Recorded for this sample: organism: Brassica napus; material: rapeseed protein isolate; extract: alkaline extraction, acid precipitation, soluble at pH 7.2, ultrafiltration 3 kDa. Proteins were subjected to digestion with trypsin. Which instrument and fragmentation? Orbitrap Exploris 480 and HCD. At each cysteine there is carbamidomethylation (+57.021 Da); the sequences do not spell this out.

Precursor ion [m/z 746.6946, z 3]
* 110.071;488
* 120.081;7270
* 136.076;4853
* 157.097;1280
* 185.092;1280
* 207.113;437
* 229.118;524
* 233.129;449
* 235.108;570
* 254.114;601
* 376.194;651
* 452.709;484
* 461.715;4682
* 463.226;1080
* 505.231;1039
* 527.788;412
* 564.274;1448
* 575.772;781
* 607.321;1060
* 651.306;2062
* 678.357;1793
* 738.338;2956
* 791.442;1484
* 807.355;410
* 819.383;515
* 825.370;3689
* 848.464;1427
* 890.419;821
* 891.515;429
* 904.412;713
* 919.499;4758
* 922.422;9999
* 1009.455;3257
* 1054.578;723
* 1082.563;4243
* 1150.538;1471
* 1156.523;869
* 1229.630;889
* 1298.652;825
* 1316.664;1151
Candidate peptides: unidentified
Precursor neutral mass: 2237.062 Da